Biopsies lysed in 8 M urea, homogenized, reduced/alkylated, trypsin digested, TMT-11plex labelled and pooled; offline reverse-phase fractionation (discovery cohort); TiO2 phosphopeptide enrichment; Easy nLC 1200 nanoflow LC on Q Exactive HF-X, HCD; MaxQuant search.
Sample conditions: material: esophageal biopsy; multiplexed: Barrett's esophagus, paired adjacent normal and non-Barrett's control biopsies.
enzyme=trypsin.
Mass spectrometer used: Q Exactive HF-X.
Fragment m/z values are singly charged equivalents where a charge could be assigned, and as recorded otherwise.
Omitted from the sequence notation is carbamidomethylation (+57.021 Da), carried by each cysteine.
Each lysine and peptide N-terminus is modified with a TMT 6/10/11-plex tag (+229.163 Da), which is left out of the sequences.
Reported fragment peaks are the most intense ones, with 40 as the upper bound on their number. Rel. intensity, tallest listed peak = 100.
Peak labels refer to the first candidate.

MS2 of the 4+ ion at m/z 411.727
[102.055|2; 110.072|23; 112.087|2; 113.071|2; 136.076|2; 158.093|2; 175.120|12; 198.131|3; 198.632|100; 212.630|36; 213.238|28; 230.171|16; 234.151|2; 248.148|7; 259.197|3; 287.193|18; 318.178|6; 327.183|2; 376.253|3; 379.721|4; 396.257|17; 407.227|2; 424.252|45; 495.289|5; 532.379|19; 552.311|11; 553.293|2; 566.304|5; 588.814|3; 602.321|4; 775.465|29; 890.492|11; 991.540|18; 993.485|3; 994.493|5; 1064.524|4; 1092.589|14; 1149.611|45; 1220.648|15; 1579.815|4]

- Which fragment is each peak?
  * 175.12 = y1
* 532.38 = y2
* 775.47 = y4
* 890.49 = y5
* 991.54 = y6
* 1092.59 = y7
* 1149.61 = y8
* 1220.65 = y9
* 287.19 = b1
* 424.25 = b2
* 212.63 = b2^2+
* 495.29 = b3
* 248.15 = b3^2+
* 552.31 = b4
* 327.18 = b5^2+
* 158.09 = y1-NH3
* 379.72 = y4-NH3^2+
* 566.30 = y8-H2O^2+
* 318.18 = b5-H2O^2+
* 259.20 = a1
* 396.26 = a2
* 407.23 = prec-H2O^4+
* 102.06 = Imm-E
* 110.07 = Imm-H
* 112.09 = Imm-R-NH3
* 230.17 = whole tag

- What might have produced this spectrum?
  GHAGTTDNEKR (very high, 99%)

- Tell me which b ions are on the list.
  b1, b2, b3, b4 and b5.